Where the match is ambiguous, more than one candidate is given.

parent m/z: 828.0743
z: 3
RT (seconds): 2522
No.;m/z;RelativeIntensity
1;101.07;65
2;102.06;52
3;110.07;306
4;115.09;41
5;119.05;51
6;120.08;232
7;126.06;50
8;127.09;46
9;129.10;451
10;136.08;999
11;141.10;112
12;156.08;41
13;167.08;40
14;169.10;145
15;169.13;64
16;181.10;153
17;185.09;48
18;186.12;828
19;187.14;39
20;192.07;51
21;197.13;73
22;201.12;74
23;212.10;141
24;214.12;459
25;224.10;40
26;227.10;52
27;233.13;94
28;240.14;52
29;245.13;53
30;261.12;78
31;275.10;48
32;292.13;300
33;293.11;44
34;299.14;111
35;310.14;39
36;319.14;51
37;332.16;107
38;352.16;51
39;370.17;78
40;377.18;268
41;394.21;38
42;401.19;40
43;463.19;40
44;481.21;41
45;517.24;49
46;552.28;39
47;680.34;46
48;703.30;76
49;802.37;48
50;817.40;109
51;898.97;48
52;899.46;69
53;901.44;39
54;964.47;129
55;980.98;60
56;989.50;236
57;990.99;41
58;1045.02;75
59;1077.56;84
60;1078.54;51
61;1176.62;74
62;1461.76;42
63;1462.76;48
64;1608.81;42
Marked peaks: 310.14 (y2), 552.28 (y4), 680.34 (y5), 817.40 (y6), 964.47 (y7), 1077.56 (y8), 1176.62 (y9), 1461.76 (y12), 1608.81 (y13), 989.50 (y17++), 214.12 (b2), 377.18 (b3), 292.13 (y2-H2O), 293.11 (y2-NH3), 332.16 (y5-NH3++), 980.98 (y17-NH3++), 1045.02 (y18-NH3++), 1078.54 (b19-NH3++), 186.12 (a2), 212.10 (int PN), 299.14 (int PNS), 370.17 (int PNSA), 101.07 (Q immonium), 110.07 (H immonium), 120.08 (F immonium), 136.08 (Y immonium), 1462.76 (y12 iso1)
Putative peptide: NVYQPNSAFADVVIFHQNKQY, 99%
Theoretical neutral mass: 2481.2077 Da
Error: -2.7 ppm
Matched intensity: 66%
Bond coverage: 12 of 20
Neutral mass: 2481.201 Da
Order taken from the database: N1-V2, P5-A8, A10-V12, N18-K19, Q20-Y21

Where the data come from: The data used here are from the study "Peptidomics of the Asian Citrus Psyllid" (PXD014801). The sample derives from Diaphorina citri. A protease was not used on the sample before the peptides were measured. Source instrument: Orbitrap Fusion Lumos.